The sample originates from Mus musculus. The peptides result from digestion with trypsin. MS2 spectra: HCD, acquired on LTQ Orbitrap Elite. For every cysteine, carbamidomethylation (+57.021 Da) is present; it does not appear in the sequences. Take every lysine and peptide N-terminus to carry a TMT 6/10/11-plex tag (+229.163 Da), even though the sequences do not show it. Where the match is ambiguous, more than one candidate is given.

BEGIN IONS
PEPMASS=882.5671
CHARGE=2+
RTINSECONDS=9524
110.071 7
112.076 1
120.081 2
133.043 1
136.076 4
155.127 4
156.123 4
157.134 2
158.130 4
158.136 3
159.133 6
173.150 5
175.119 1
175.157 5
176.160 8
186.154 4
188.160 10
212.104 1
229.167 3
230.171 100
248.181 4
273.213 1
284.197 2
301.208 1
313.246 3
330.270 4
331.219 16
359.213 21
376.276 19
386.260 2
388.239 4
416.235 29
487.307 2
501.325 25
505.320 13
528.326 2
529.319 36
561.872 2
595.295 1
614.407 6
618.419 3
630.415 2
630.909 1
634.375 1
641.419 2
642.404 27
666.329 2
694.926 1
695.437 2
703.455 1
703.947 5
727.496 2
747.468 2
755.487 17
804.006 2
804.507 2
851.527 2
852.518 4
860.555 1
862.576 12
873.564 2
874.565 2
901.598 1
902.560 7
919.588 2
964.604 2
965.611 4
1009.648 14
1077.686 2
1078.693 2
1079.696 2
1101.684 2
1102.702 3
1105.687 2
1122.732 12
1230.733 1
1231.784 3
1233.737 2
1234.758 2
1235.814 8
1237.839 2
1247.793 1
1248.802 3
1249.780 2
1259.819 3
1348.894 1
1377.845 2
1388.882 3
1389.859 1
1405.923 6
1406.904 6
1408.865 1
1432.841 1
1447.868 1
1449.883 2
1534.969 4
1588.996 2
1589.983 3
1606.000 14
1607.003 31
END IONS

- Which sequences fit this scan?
  1) EGIILFKEK: 0.99

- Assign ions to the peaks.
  {"376.276": "y1", "505.320": "y2", "862.576": "y3", "1009.648": "y4", "1122.732": "y5", "561.872": "y5++", "1235.814": "y6", "618.419": "y6++", "1348.894": "y7", "1405.923": "y8", "359.213": "b1", "416.235": "b2", "529.319": "b3", "642.404": "b4", "755.487": "b5", "902.560": "b6", "1259.819": "b7", "630.415": "b7++", "694.926": "b8++", "487.307": "y2-H2O", "331.219": "a1", "388.239": "a2", "501.325": "a3", "614.407": "a4", "727.496": "a5", "874.565": "a6", "873.564": "precursor-H2O++", "284.197": "internal GII", "634.375": "internal FKE", "120.081": "immonium F", "230.171": "tag ion"}

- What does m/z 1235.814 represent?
  m/z 1235.814 = y6; the last 6 residues (ILFKEK), charge 1+.